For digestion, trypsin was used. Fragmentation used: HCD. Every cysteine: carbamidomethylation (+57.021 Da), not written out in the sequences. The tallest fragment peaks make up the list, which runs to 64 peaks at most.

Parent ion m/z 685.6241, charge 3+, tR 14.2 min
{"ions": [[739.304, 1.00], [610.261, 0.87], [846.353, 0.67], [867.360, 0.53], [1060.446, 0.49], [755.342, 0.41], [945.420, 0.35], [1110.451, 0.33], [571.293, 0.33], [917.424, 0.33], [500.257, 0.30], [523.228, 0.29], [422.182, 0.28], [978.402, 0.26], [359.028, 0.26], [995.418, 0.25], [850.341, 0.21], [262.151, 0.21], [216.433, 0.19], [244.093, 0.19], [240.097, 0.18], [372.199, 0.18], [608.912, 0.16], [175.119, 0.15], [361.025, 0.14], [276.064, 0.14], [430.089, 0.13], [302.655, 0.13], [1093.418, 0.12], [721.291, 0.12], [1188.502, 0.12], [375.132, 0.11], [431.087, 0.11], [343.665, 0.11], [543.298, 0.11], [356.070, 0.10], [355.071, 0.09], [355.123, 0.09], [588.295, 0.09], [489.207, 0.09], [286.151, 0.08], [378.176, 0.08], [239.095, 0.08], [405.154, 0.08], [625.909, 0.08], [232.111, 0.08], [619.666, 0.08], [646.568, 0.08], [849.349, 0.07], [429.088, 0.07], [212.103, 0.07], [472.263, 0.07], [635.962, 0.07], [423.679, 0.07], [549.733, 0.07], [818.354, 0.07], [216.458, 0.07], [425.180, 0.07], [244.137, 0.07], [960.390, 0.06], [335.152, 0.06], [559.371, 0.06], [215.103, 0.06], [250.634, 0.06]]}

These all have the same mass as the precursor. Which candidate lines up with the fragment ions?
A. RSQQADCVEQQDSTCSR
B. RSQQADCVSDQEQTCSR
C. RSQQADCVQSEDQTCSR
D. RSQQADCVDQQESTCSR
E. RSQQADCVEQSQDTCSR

D, RSQQADCVDQQESTCSR.

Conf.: near certain, 99%
Annotated peaks:
175.12	y(1)
215.10	int(VD)
244.09	int(DQ)
244.14	b(2)
250.63	b(4)++
262.15	y(2)
276.06	int(DC)
286.15	b(5)++
335.15	b(6)-NH3++
343.67	b(6)++
372.20	b(3)
375.13	int(DCV)
405.15	y(3)-NH3
422.18	y(3)
423.68	b(7)++
425.18	y(7)-H2O++
472.26	a(4)
489.21	y(8)-H2O++
500.26	b(4)
523.23	y(4)
543.30	a(5)
571.29	b(5)
610.26	y(5)
721.29	y(6)-H2O
739.30	y(6)
818.35	a(7)
846.35	b(7)
849.35	y(7)-H2O
850.34	y(7)-NH3
867.36	y(7)
917.42	a(8)
945.42	b(8)
978.40	y(8)-NH3
995.42	y(8)
1060.45	b(9)
1093.42	y(9)-NH3
1110.45	y(9)
1188.50	b(10)